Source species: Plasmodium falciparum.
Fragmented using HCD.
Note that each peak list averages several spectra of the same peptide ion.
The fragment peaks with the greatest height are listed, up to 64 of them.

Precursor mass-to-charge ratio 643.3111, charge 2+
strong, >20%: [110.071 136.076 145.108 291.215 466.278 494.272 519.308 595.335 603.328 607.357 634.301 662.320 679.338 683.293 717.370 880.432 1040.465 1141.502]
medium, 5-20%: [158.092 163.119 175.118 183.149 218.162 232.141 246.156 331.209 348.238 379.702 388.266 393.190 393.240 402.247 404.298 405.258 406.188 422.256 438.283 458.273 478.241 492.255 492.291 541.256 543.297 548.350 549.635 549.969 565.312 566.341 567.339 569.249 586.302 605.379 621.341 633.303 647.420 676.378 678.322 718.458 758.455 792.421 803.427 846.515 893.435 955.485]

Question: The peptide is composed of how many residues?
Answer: It contains 9 residues.

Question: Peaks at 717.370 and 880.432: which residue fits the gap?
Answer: Observed 163.062, residue mass 163.063, matched to tyrosine (Y).

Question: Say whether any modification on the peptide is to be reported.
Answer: Yes, list an iTRAQ 4-plex tag on the N-terminus and carbamidomethylation on C2.

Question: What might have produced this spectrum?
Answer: (itraq4)-TC(cam)YNPLMSR [0.99]

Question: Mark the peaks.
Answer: 175.12 y1+ | 393.19 y3+ | 603.33 y5+ | 717.37 y6+ | 880.43 y7+ | 1040.47 y8+ | 246.16 b1+ | 406.19 b2+ | 569.25 b3+ | 683.29 b4+ | 893.44 b6+ | 158.09 y1-NH3+ | 586.30 y5-NH3+ | 218.16 a1+ | 541.26 a3+ | 634.30 prec-H2O++ | 136.08 Imm-Y | 145.11 intact tag

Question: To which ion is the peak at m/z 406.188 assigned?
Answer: mz=406.188; ion=b2+; description=the first 2 residues (TC), charge 1+

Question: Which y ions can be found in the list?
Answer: y1, y3, y5, y6, y7 and y8.